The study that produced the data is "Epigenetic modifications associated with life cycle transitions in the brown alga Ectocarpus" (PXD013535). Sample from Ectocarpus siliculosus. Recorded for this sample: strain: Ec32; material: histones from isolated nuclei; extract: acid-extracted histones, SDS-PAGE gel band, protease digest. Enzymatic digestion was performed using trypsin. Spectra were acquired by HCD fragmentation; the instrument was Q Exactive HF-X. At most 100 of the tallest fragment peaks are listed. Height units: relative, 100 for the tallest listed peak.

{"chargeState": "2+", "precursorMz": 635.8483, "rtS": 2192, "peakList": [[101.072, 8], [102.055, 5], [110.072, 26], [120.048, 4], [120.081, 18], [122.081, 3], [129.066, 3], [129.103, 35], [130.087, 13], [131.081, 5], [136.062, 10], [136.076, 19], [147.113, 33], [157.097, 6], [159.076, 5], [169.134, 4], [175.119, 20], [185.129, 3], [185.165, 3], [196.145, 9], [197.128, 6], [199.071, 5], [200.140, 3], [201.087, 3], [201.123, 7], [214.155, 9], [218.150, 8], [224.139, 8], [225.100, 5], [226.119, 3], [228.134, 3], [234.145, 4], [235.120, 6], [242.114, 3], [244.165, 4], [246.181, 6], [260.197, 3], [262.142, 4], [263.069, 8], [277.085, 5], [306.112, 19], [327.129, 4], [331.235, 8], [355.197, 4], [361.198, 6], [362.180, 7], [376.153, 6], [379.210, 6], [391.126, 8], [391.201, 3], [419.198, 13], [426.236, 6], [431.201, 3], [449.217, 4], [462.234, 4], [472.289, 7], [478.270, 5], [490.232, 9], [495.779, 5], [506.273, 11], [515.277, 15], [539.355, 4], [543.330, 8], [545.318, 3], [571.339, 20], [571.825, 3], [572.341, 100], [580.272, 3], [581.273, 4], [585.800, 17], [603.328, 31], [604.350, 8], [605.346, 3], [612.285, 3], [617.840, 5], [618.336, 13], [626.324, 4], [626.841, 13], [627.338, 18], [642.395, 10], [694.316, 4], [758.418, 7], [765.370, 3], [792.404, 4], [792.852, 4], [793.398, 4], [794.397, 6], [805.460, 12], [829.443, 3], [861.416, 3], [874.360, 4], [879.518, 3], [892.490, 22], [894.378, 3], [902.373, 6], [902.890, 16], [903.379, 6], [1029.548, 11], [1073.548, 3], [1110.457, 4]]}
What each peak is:
101.072: a1
110.072: immonium H
136.076: immonium Y
175.119: y1
214.155: a2
224.139: b2-H2O
355.197: internal-VAPS
361.198: b3-H2O
362.180: b3-NH3
379.210: b3
391.201: b7-H2O²⁺
449.217: b4-NH3
472.289: y4
506.273: y9-H2O²⁺
515.277: y9²⁺
543.330: y5
571.825: y10²⁺
612.285: b5-NH3
626.841: precursor-H2O²⁺
627.338: precursor-NH3²⁺
642.395: y6
805.460: y7
892.490: y8
1029.548: y9
Peptide matches: {"QIHSYVAPSLR": 0.99}
Formula: C57H91N17O16; Calculated monoisotopic mass: 1269.6830 Da; Explained intensity: 29%; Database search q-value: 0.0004; From protein: Uncharacterized protein (Esi_0008_0151, D7G718); Residues: 92-102; Protein's organism: Ectocarpus siliculosus; Measured neutral mass: 1269.682 Da; Stretches of unproven order: P8-L10